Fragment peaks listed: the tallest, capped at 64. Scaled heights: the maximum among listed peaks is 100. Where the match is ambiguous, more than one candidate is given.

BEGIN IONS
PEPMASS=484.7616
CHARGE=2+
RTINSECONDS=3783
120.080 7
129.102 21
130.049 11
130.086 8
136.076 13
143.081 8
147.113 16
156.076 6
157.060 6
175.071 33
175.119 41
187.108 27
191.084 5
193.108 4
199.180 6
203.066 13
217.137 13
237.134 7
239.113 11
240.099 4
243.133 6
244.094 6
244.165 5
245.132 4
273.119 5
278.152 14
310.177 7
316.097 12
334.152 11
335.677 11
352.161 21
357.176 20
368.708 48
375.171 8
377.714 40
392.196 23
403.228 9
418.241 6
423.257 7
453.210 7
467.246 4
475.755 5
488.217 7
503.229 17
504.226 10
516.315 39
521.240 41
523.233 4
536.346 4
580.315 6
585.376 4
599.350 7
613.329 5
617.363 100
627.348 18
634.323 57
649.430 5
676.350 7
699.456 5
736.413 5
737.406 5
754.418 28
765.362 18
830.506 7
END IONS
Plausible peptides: {"DVHTLLDR": "99%"}
Modified residues: none; Calculated mass: 967.5087 Da; Explained intensity: 44%; Cleavages seen: 5 of 7; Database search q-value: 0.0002; Measured neutral mass: 967.509 Da; Order not shown by the fragments: D1-V2, L6-D7
Annotated peaks: 175.119 is y1; 187.108 is a2; 237.134 is int(VH); 239.113 is int(HT); 273.119 is y2-NH3; 334.152 is b3-H2O; 352.161 is b3; 368.708 is y6-H2O++; 377.714 is y6++; 403.228 is y3; 418.241 is y7-H2O++; 453.210 is b4; 475.755 is precursor-H2O++; 516.315 is y4; 599.350 is y5-H2O; 617.363 is y5; 736.413 is y6-H2O; 754.418 is y6
Probably co-isolated: DSMIENMK, 2+, precursor 484.21. Ions: 147.113 is y1; 203.066 is b2; 278.152 is y2; 392.196 is y3; 521.240 is y4; 634.323 is y5; 765.362 is y6

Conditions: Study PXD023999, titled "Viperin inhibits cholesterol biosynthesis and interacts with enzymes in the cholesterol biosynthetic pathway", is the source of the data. Derived from Homo sapiens. The sample: strain: HEK293T; material: cells; genotype: 3x-FLAG empty vector; treatment: anti-FLAG pull-down; extract: anti-FLAG immunoprecipitation. Proteolytic enzyme: trypsin. Precursors were fragmented using HCD; instrument: Orbitrap Fusion.